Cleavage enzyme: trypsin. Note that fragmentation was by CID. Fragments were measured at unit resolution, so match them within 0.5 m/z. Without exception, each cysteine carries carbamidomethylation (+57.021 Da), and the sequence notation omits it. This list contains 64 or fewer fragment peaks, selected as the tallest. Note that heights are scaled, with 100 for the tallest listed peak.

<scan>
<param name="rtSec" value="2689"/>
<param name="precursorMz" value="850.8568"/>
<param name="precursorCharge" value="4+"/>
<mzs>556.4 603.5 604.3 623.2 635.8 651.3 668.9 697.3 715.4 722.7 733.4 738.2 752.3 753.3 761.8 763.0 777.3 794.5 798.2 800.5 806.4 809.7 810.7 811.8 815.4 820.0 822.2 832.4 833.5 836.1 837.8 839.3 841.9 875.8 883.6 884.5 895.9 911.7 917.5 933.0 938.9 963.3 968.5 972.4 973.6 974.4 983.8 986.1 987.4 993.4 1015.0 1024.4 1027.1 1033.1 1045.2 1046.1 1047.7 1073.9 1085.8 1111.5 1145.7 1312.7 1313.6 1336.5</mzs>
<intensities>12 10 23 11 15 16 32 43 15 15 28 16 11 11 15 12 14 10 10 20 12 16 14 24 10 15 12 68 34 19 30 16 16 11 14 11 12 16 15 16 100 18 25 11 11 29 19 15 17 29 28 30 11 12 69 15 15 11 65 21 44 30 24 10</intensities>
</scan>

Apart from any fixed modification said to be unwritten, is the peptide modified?
Yes, it bears cyclisation to pyroglutamate on the N-terminus.

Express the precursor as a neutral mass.
3399.398 Da = 4 × (m/z − 1.00728).

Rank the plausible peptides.
(-17.03)-QVESSHSTESQEPSHQDSTPQHEEEYYNK (confidence 0.99)

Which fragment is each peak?
974.4	y7
1111.5	y8
1336.5	y10
668.9	y10++
1045.2	y17++
697.3	y17+++
651.3	b6
839.3	b8
968.5	b9
1312.7	b12
1033.1	b19++
1145.7	b21++
1085.8	b28+++
938.9	b17++ or b25+++
1313.6	b12 iso1

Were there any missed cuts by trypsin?
Count: 0.

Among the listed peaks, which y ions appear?
y7, y8, y10 and y17.

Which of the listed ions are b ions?
b6, b8, b9, b12, b19, b21 and b28.